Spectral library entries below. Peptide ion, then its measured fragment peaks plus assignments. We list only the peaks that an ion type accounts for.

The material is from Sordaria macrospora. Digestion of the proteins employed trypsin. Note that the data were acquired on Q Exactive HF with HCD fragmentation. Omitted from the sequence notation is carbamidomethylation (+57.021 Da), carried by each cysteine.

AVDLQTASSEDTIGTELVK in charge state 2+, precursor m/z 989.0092
mass 143.118 | h 32 | label a2
mass 147.113 | h 5 | label y1
mass 171.113 | h 35 | label b2
mass 201.124 | h 31 | label internal DL-CO
mass 229.118 | h 23 | label internal DL
mass 242.150 | h 8 | label internal LQ
mass 246.183 | h 6 | label y2
mass 286.140 | h 100 | label b3
mass 357.177 | h 19 | label internal DLQ
mass 371.228 | h 9 | label a4
mass 399.224 | h 19 | label b4
mass 401.203 | h 6 | label internal IGTE
mass 458.225 | h 7 | label internal DLQT
mass 488.308 | h 6 | label y4
mass 527.278 | h 6 | label b5
mass 589.353 | h 6 | label y5
mass 610.323 | h 8 | label b6-H2O
mass 646.376 | h 46 | label y6
mass 759.463 | h 7 | label y7
mass 860.501 | h 17 | label y8
mass 975.529 | h 9 | label y9
mass 1191.598 | h 26 | label y11
mass 1260.633 | h 6 | label y12-H2O
mass 1278.648 | h 66 | label y12
mass 1349.668 | h 37 | label y13
mass 1450.727 | h 52 | label y14
mass 1561.750 | h 16 | label y15-NH3
mass 1578.783 | h 16 | label y15
Confidence in the match: 99%

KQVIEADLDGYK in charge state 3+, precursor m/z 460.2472
mass 102.056 | h 32 | label immonium E
mass 129.103 | h 89 | label y1-H2O
mass 130.086 | h 38 | label y1-NH3
mass 136.076 | h 100 | label immonium Y
mass 147.113 | h 77 | label y1
mass 240.135 | h 11 | label b2-NH3
mass 257.163 | h 7 | label b2
mass 310.177 | h 27 | label y2
mass 338.220 | h 10 | label b3-H2O
mass 356.229 | h 48 | label b3
mass 367.197 | h 45 | label y3
mass 469.317 | h 48 | label b4
mass 482.224 | h 49 | label y4
mass 595.310 | h 32 | label y5
mass 598.352 | h 25 | label b5
mass 710.337 | h 25 | label y6
mass 781.375 | h 10 | label y7
mass 784.414 | h 13 | label b7
Confidence in the match: 99%